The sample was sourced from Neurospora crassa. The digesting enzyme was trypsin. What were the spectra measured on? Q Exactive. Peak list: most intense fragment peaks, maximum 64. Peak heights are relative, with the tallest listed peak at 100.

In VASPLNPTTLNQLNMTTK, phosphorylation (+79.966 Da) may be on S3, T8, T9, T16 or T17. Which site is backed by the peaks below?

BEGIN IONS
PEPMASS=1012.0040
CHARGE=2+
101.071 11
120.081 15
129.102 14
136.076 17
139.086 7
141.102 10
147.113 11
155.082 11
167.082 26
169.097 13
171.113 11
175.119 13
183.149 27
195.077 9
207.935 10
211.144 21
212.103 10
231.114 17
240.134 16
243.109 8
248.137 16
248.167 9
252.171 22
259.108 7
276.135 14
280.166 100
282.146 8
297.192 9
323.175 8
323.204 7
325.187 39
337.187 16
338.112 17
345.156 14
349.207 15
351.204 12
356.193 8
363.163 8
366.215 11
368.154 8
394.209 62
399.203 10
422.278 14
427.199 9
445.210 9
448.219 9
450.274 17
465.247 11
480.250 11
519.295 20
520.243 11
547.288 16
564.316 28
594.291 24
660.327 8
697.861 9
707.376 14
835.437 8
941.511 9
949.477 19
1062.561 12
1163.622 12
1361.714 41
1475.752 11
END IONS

The residue carrying it is S3: VAS(ph)PLNPTTLNQLNMTTK. The ion evidence from b3 at 338.112, y12 at 1361.714 and y13 at 1475.752 matches a modified S3 and not a modification on T8. Checked against b3 at 338.112, y12 at 1361.714 and y13 at 1475.752: S3 fits, no fit for T9. The modification must be on S3, not on T16, to fit y5 at 594.291, y8 at 949.477 and y12 at 1361.714.

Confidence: 99%
Annotated peaks: immonium Q at 101.071, y1-H2O at 129.102, y1 at 147.113, b2 at 171.113, b3-H3PO4 at 240.134, int PLN at 325.187, b4-H3PO4 at 337.187, b3 at 338.112, y3 at 349.207, int LNQ at 356.193, b5-H3PO4 at 450.274, y4 at 480.250, b6-H3PO4 at 564.316, y5 at 594.291, y6 at 707.376, y7 at 835.437, y8 at 949.477, y9 at 1062.561, y12 at 1361.714, y13 at 1475.752